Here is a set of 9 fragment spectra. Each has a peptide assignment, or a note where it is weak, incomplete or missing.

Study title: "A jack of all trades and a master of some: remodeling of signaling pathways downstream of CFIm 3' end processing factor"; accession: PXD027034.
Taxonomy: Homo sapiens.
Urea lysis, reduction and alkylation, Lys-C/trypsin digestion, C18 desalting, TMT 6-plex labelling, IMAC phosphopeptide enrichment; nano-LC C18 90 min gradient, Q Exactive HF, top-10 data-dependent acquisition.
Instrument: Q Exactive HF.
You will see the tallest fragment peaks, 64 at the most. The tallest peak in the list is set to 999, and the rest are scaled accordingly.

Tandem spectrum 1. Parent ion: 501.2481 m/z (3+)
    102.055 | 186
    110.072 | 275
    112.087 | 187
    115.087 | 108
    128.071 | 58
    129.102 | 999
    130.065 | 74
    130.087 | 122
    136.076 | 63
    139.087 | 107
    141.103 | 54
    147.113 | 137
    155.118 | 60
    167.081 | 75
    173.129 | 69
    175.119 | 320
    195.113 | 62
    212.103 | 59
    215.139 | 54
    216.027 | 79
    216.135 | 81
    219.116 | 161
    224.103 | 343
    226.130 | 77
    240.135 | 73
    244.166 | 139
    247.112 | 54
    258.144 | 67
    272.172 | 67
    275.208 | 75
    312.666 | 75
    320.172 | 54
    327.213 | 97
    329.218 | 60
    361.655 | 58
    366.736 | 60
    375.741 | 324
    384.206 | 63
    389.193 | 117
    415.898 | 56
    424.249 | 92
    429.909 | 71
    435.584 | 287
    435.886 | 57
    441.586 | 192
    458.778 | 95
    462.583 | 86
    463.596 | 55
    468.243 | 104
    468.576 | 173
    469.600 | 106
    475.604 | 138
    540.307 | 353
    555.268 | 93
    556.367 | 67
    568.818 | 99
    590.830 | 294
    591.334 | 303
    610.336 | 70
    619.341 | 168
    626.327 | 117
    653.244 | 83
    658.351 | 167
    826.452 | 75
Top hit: none found

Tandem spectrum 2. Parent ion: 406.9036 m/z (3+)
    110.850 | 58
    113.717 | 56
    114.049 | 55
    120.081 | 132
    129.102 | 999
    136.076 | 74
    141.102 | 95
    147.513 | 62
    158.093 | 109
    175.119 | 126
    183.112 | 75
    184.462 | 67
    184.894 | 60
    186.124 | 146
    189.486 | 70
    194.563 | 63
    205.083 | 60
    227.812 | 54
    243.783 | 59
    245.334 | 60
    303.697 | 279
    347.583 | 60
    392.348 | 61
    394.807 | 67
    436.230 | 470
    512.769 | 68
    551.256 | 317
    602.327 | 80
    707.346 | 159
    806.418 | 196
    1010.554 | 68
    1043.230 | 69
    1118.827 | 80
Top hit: no reliable match

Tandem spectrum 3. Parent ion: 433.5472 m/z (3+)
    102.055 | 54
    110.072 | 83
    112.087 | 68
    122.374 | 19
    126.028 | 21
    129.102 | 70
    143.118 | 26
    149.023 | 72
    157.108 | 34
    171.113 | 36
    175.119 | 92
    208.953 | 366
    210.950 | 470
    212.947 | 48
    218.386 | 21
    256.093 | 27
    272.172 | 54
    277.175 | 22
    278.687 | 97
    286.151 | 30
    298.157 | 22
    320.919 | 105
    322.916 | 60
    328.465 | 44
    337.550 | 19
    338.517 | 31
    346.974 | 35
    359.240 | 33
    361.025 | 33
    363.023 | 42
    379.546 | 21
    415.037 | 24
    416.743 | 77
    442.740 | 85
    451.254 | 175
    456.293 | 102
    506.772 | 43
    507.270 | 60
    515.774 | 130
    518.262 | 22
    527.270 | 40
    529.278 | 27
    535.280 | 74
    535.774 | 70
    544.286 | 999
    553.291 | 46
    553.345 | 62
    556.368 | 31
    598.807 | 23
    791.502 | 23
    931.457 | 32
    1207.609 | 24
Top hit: LGES[+79.9663]FEKRPR [0.99]
Interpreted peaks:
    102.055 | 54 (imm(E))
    110.072 | 83 (n/a)
    112.087 | 68 (imm(R-NH3))
    122.374 | 19 (n/a)
    126.028 | 21 (n/a)
    129.102 | 70 (n/a)
    143.118 | 26 (a2+)
    149.023 | 72 (n/a)
    157.108 | 34 (y1-H2O+)
    171.113 | 36 (b2+)
    175.119 | 92 (y1+)
    208.953 | 366 (n/a)
    210.950 | 470 (n/a)
    212.947 | 48 (n/a)
    218.386 | 21 (n/a)
    256.093 | 27 (n/a)
    272.172 | 54 (y2+)
    277.175 | 22 (n/a)
    278.687 | 97 (y4++)
    286.151 | 30 (n/a)
    298.157 | 22 (n/a)
    320.919 | 105 (n/a)
    322.916 | 60 (n/a)
    328.465 | 44 (n/a)
    337.550 | 19 (n/a)
    338.517 | 31 (n/a)
    346.974 | 35 (n/a)
    359.240 | 33 (n/a)
    361.025 | 33 (n/a)
    363.023 | 42 (n/a)
    379.546 | 21 (n/a)
    415.037 | 24 (n/a)
    416.743 | 77 (y6++)
    442.740 | 85 (n/a)
    451.254 | 175 (y7-H3PO4++)
    456.293 | 102 (n/a)
    506.772 | 43 (n/a)
    507.270 | 60 (n/a)
    515.774 | 130 (y8-H3PO4++)
    518.262 | 22 (n/a)
    527.270 | 40 (n/a)
    529.278 | 27 (n/a)
    535.280 | 74 (n/a)
    535.774 | 70 (n/a)
    544.286 | 999 (y9-H3PO4++)
    553.291 | 46 (n/a)
    553.345 | 62 (n/a)
    556.368 | 31 (y4+)
    598.807 | 23 (n/a)
    791.502 | 23 (n/a)
    931.457 | 32 (n/a)
    1207.609 | 24 (n/a)

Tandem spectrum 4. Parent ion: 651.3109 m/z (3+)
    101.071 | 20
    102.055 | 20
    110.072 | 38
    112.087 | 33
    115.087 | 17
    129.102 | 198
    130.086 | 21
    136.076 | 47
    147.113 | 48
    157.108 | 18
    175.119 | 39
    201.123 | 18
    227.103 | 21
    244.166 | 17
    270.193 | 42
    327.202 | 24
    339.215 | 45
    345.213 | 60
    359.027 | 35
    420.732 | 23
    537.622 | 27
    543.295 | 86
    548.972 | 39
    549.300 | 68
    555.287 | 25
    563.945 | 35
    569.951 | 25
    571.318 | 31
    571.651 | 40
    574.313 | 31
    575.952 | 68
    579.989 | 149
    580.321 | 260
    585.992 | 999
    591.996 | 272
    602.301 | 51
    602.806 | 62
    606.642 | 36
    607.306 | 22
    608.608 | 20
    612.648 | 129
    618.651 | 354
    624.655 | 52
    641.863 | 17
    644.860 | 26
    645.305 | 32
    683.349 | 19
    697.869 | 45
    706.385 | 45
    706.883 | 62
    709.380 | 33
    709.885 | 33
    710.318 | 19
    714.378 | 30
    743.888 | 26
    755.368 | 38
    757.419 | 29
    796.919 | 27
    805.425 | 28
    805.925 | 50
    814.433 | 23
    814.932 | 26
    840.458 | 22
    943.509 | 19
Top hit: RLS[+79.9663]ESQLSFRRS[+79.9663]PTK [0.70] or RLS[+79.9663]ESQLS[+79.9663]FRRSPTK [0.25]
Interpreted peaks (first sequence):
    101.071 | 20 (imm(Q))
    102.055 | 20 (imm(E))
    110.072 | 38 (n/a)
    112.087 | 33 (imm(R-NH3))
    115.087 | 17 (n/a)
    129.102 | 198 (y1-H2O+)
    130.086 | 21 (y1-NH3+)
    136.076 | 47 (n/a)
    147.113 | 48 (y1+)
    157.108 | 18 (n/a)
    175.119 | 39 (n/a)
    201.123 | 18 (n/a)
    227.103 | 21 (n/a)
    244.166 | 17 (n/a)
    270.193 | 42 (b2+)
    327.202 | 24 (y3-H2O+)
    339.215 | 45 (b3-H3PO4+)
    345.213 | 60 (y3+)
    359.027 | 35 (n/a)
    420.732 | 23 (n/a)
    537.622 | 27 (n/a)
    543.295 | 86 (n/a)
    548.972 | 39 (n/a)
    549.300 | 68 (n/a)
    555.287 | 25 (b5-H3PO4+)
    563.945 | 35 (n/a)
    569.951 | 25 (n/a)
    571.318 | 31 (n/a)
    571.651 | 40 (n/a)
    574.313 | 31 (n/a)
    575.952 | 68 (n/a)
    579.989 | 149 (n/a)
    580.321 | 260 (n/a)
    585.992 | 999 (n/a)
    591.996 | 272 (n/a)
    602.301 | 51 (n/a)
    602.806 | 62 (n/a)
    606.642 | 36 (n/a)
    607.306 | 22 (n/a)
    608.608 | 20 (n/a)
    612.648 | 129 (n/a)
    618.651 | 354 (parent-H3PO4+++)
    624.655 | 52 (n/a)
    641.863 | 17 (n/a)
    644.860 | 26 (y11-H3PO4++)
    645.305 | 32 (parent-H2O+++)
    683.349 | 19 (b6-H3PO4+)
    697.869 | 45 (n/a)
    706.385 | 45 (n/a)
    706.883 | 62 (n/a)
    709.380 | 33 (y12-H3PO4++)
    709.885 | 33 (y12-H3PO4++ iso1)
    710.318 | 19 (n/a)
    714.378 | 30 (n/a)
    743.888 | 26 (n/a)
    755.368 | 38 (b12-H3PO4++)
    757.419 | 29 (n/a)
    796.919 | 27 (n/a)
    805.425 | 28 (n/a)
    805.925 | 50 (n/a)
    814.433 | 23 (n/a)
    814.932 | 26 (n/a)
    840.458 | 22 (n/a)
    943.509 | 19 (n/a)

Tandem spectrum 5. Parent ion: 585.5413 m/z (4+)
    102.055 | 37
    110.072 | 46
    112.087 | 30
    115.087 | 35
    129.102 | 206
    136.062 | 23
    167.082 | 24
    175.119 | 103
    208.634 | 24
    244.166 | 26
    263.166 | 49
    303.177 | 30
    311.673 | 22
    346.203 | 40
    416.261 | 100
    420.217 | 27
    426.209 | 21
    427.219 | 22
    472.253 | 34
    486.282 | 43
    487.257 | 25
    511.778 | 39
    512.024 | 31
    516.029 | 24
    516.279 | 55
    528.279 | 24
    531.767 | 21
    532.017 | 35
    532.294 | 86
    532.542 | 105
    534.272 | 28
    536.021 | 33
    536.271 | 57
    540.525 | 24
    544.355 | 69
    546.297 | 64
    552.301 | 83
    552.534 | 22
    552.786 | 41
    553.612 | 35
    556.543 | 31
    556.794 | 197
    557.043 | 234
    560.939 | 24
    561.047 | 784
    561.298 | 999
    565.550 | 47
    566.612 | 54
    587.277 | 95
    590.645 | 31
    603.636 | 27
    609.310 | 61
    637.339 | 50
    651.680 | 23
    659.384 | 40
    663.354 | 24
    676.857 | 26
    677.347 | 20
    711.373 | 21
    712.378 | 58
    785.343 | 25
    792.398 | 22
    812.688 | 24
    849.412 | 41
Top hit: no reliable match

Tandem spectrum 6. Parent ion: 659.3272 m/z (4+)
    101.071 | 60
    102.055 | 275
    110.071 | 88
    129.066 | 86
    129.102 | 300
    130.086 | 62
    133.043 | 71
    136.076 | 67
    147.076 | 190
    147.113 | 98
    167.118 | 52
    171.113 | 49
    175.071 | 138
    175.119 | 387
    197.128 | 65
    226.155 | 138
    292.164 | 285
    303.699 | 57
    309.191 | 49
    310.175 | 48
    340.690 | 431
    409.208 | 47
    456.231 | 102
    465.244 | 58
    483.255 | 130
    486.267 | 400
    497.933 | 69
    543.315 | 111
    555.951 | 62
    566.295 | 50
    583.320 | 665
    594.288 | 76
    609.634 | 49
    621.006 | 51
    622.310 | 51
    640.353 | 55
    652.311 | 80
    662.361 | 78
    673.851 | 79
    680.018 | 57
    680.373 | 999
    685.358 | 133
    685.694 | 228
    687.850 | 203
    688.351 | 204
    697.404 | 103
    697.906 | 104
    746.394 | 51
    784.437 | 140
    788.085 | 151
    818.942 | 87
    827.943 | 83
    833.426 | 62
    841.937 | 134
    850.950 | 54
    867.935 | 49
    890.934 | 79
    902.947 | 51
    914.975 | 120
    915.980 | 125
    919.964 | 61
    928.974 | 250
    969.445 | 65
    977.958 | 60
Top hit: no confident match

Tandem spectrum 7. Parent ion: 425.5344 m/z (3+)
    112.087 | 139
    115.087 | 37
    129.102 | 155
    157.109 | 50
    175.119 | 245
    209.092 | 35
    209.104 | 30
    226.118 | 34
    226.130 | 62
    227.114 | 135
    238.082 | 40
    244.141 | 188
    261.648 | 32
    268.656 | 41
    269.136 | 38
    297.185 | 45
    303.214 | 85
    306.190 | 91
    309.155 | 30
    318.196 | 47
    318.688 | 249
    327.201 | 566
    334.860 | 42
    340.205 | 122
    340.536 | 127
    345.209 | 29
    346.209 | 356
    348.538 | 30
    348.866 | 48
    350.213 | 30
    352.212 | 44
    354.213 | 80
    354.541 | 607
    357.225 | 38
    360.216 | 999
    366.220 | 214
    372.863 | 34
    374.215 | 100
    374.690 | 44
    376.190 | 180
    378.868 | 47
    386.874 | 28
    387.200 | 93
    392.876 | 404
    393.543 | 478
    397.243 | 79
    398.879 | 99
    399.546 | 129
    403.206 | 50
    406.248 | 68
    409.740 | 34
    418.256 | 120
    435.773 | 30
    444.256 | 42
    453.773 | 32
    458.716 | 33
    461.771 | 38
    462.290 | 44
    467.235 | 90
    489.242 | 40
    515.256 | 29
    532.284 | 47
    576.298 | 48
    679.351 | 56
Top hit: no reliable match

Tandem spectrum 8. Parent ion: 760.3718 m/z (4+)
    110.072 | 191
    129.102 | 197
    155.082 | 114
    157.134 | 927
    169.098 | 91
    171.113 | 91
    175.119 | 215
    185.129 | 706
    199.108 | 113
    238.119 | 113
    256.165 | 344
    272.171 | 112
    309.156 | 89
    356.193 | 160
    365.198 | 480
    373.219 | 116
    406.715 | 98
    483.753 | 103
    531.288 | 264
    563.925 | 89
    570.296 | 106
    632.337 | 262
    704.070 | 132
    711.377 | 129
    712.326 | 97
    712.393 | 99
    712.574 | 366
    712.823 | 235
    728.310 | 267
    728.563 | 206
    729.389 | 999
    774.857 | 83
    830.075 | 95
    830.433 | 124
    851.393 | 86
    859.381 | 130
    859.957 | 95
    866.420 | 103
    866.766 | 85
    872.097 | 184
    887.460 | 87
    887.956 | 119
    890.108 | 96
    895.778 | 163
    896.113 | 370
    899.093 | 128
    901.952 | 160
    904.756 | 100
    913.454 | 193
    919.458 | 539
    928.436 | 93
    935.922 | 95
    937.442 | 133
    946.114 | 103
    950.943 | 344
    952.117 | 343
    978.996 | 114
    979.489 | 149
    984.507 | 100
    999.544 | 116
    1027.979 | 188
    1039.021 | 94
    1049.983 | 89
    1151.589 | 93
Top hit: ALAAGADS[+79.9663]PKTEEARPSPAPGPGTPTGTPTR [0.90] or ALAAGADSPKTEEARPS[+79.9663]PAPGPGTPTGTPTR [0.10]
Interpreted peaks (first sequence):
    110.072 | 191 (n/a)
    129.102 | 197 (n/a)
    155.082 | 114 (int(PG))
    157.134 | 927 (a2+)
    169.098 | 91 (int(PA))
    171.113 | 91 (int(TP-CO))
    175.119 | 215 (y1+)
    185.129 | 706 (b2+)
    199.108 | 113 (int(TP))
    238.119 | 113 (n/a)
    256.165 | 344 (b3+)
    272.171 | 112 (n/a)
    309.156 | 89 (int(PGPG))
    356.193 | 160 (y3-NH3+)
    365.198 | 480 (y7++)
    373.219 | 116 (y3+)
    406.715 | 98 (y8-H2O++)
    483.753 | 103 (y10-H2O++)
    531.288 | 264 (y5+)
    563.925 | 89 (n/a)
    570.296 | 106 (n/a)
    632.337 | 262 (y6+)
    704.070 | 132 (n/a)
    711.377 | 129 (y7-H2O+)
    712.326 | 97 (n/a)
    712.393 | 99 (n/a)
    712.574 | 366 (n/a)
    712.823 | 235 (n/a)
    728.310 | 267 (n/a)
    728.563 | 206 (n/a)
    729.389 | 999 (y7+)
    774.857 | 83 (b15++)
    830.075 | 95 (n/a)
    830.433 | 124 (y8+)
    851.393 | 86 (n/a)
    859.381 | 130 (n/a)
    859.957 | 95 (n/a)
    866.420 | 103 (n/a)
    866.766 | 85 (n/a)
    872.097 | 184 (n/a)
    887.460 | 87 (y9+)
    887.956 | 119 (n/a)
    890.108 | 96 (n/a)
    895.778 | 163 (n/a)
    896.113 | 370 (n/a)
    899.093 | 128 (n/a)
    901.952 | 160 (b19-H3PO4++)
    904.756 | 100 (y27+++)
    913.454 | 193 (n/a)
    919.458 | 539 (n/a)
    928.436 | 93 (y28+++)
    935.922 | 95 (n/a)
    937.442 | 133 (n/a)
    946.114 | 103 (n/a)
    950.943 | 344 (b19++)
    952.117 | 343 (y29+++)
    978.996 | 114 (b21-H3PO4++)
    979.489 | 149 (y20-H2O++)
    984.507 | 100 (y10+)
    999.544 | 116 (n/a)
    1027.979 | 188 (b21++)
    1039.021 | 94 (y21++)
    1049.983 | 89 (n/a)
    1151.589 | 93 (y23++)

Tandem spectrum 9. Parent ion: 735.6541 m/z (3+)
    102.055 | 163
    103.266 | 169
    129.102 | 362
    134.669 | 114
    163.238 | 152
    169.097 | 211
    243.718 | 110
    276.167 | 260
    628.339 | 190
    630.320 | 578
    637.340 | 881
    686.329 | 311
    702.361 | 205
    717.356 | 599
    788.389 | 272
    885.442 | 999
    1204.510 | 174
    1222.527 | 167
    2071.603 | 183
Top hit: unknown